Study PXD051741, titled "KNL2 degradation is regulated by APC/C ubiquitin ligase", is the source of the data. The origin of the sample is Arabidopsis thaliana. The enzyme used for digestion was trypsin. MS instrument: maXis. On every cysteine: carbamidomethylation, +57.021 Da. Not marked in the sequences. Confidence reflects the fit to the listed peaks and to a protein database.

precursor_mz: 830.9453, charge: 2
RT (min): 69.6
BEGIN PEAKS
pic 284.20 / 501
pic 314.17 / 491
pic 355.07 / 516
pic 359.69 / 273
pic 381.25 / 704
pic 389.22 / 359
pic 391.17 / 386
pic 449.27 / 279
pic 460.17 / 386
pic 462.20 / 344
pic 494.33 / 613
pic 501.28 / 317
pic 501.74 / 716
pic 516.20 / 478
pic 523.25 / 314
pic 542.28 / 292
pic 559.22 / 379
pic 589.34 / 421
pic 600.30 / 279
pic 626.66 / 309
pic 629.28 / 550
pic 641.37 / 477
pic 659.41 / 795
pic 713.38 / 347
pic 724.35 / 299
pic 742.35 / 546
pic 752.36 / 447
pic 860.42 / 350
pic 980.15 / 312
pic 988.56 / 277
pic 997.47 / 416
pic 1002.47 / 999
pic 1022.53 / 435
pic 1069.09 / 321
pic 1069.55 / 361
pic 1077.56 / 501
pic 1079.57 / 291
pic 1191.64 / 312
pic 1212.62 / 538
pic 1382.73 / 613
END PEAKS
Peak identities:
m/z 1002.47: b9
m/z 659.41: y6
m/z 494.33: int(PILGL)
m/z 1382.73: b13
m/z 742.35: b7
m/z 1212.62: b11
m/z 284.20: int(ILG)
m/z 314.17: b3
m/z 724.35: b7-H2O
m/z 542.28: b5
m/z 449.27: y4
Best candidate: EAILDAEPYPILGLF [strong, 85%]
Modifications: none; Formula: C80H121N15O23; Monoisotopic mass: 1659.8760 Da; Precursor mass error: +0.0 ppm; Share of listed intensity explained: 34%; Backbone bonds with an ion: 6 of 14; Cleavage: one end was not made by the enzyme; Residues the ladder does not order: E1-I3, L4-D5, A6-E7, P8-Y9, P10-I11, L12-G13, L14-F15